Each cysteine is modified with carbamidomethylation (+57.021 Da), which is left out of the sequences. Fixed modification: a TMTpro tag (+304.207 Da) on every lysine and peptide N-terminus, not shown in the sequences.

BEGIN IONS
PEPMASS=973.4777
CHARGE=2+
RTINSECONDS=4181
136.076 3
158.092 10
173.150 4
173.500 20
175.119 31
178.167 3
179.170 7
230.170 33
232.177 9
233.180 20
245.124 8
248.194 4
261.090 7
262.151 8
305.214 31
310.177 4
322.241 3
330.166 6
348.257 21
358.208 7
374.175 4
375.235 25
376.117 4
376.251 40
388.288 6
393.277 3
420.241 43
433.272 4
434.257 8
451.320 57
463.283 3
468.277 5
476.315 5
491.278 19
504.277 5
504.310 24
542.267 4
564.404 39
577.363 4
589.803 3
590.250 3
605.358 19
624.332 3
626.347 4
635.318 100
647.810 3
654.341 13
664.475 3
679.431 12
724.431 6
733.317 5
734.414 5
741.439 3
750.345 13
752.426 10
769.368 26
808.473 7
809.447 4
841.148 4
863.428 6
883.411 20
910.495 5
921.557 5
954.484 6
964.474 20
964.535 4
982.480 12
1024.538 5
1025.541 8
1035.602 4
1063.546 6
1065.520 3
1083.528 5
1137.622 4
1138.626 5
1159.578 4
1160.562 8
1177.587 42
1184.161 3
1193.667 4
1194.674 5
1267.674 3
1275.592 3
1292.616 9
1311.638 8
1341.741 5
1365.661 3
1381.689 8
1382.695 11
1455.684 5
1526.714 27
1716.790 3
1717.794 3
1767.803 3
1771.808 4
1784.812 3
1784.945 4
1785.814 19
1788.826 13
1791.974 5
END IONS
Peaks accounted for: 175.119: y1 +R; 262.151: y2 +S; 375.235: y3 +L; 504.277: y4 +E; 635.318: y5 +M; 750.345: y6 +D; 863.428: y7 +I; 964.474: y8 +T; 1063.546: y9 +V; 1177.587: y10 +N; 1292.616: y11 +D; 1455.684: y12 +Y; 1526.714: y13 +A; 420.241: b1 +D; 491.278: b2 +A; 654.341: b3 +Y; 769.368: b4 +D; 883.411: b5 +N; 982.480: b6 +V; 1083.528: b7 +T; 1311.638: b9 +ID; 158.092: y1-NH3; 245.124: y2-NH3; 358.208: y3-NH3; 733.317: y6-NH3; 1159.578: y10-H2O; 1160.562: y10-NH3; 1275.592: y11-NH3; 1065.520: b7-H2O; 463.283: a2; 626.347: a3; 954.484: a6; 261.090: int ME; 330.166: int TID; 374.175: int MEL; 376.117: int DME; 136.076: imm. Y; 305.214: whole tag
Candidates, best first: {"DAYDNVTIDMELSR": "almost certain"}
Modifications: only the fixed ones; Formula: C76[13C]7H133N19[15N]2O30S; Error: -0.8 ppm; Intensity explained: 50%; Backbone bonds with an ion: 13 of 13; Measured neutral mass: 1944.941 Da; Residues the ladder does not order: none

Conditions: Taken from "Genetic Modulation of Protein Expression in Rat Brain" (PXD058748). organism=Rattus norvegicus. Conditions of this sample: material: whole brain. The proteins were cleaved with trypsin. Acquired on Orbitrap Fusion with HCD.